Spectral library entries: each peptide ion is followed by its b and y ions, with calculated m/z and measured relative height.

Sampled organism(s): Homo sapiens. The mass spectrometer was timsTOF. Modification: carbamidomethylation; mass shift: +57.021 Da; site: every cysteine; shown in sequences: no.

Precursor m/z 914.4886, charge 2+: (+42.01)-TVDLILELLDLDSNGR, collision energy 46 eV
```text
346.183	100% y3
471.245	76% b4
433.215	75% y4
826.456	70% b7
697.413	62% b6
1002.521	55% y9
661.326	37% y6
889.437	35% y8
1131.564	24% y10
```

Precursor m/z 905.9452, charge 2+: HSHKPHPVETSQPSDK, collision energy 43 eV
```text
762.363	100% y7
490.252	79% b4
661.315	73% y6
1087.527	53% y10
446.225	51% y4
724.364	42% b6
1049.528	33% b9
1321.638	24% y12
```

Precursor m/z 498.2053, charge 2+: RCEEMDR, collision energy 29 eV
```text
421.186	100% y3
550.229	92% y4
446.182	89% b3
575.224	89% b4
679.272	85% y5
290.146	83% y2
821.292	76% b6
317.139	69% b2
706.265	29% b5
839.302	23% y6
```

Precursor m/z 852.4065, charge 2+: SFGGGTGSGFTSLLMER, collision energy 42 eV
```text
748.402	100% y6
304.162	71% y2
849.450	53% y7
435.202	51% y3
349.151	49% b4
661.370	44% y5
996.518	41% y8
406.172	39% b5
1053.540	35% y9
651.273	33% b8
507.220	32% b6
1412.684	28% y14
564.241	27% b7
548.286	27% y4
1469.705	24% y15
1197.593	20% y11
1355.662	18% y13
855.363	17% b10
708.295	16% b9
1140.572	14% y10
1298.641	8% y12
```

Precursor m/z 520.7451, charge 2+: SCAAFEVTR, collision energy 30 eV
```text
722.383	100% y6
793.420	54% y7
319.107	42% b3
375.235	40% y3
390.144	33% b4
651.346	28% y5
248.070	26% b2
504.278	22% y4
```

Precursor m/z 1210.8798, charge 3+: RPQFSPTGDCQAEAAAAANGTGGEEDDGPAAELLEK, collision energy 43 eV
```text
844.386	100% y17 2+
276.155	86% y2
702.403	82% y6
879.897	72% b17 2+
1079.982	66% b22 2+
637.783	62% b11 2+
844.378	61% b16 2+
737.823	60% b13 2+
1043.482	57% y22 2+
616.320	49% b5
808.860	47% b15 2+
915.415	45% b18 2+
927.515	36% y9
765.352	31% y15 2+
986.469	20% b9
1621.700	20% b33 2+
389.239	19% y3
502.324	7% y4
```

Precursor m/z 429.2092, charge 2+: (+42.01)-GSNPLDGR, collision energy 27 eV
```text
626.278	100% b6
511.251	62% b5
398.167	50% b4
460.251	42% y4
232.140	28% y2
683.299	25% b7
347.167	16% y3
```

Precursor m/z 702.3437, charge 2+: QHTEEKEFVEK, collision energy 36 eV
```text
266.125	100% b2
276.155	64% y2
908.472	55% y7
1257.575	51% b10
779.430	43% y6
1128.532	41% b9
1138.563	29% y9
1037.515	27% y8
```

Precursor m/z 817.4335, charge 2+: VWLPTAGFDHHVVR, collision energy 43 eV
```text
286.155	100% b2
597.340	97% b5
496.292	76% b4
510.315	67% y4
762.401	65% y6
966.490	38% y8
647.374	35% y5
373.256	31% y3
1037.528	18% y9
1138.575	18% y10
1235.628	9% y11
```

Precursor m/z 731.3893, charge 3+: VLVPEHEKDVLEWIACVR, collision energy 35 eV
```text
940.970	100% y15 2+
505.255	83% y4
804.425	70% b7
804.419	68% y6
573.310	57% y9 2+
434.218	54% y3
990.504	43% y16 2+
618.339	41% y5
1047.046	36% y17 2+
312.228	35% b3
213.160	34% b2
827.922	34% y13 2+
932.520	34% b8
675.382	29% b6
759.393	27% y12 2+
1047.547	23% b9
1145.614	21% y9
1146.615	18% b10
933.461	16% y7
694.871	10% y11 2+
1046.545	9% y8
```

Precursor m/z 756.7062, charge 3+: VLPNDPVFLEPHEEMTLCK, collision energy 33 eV
```text
735.404	100% b7
865.418	79% y14 2+
924.945	65% b16 2+
637.281	52% y10 2+
652.316	51% y5
539.282	50% b5
1028.479	49% y17 2+
910.401	44% y7
307.143	42% y2
521.275	41% y4
979.953	39% y16 2+
572.760	37% y9 2+
1047.460	27% y8
693.823	26% y11 2+
1273.555	24% y10
```

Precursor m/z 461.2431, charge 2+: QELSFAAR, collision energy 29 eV
```text
551.294	100% y5
664.378	77% y6
464.262	45% y4
793.420	28% y7
317.193	26% y3
371.193	11% b3
747.367	6% b7
```

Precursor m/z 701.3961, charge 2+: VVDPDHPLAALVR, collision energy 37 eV
```text
739.482	100% y7
642.430	40% y6
876.541	39% y8
529.346	31% y5
314.171	30% b3
944.484	28% b9
1088.621	26% y10
458.309	23% y4
526.251	23% b5
663.310	18% b6
1015.521	18% b10
1227.673	18% b12
1203.648	17% y11
1128.605	16% b11
991.568	15% y9
```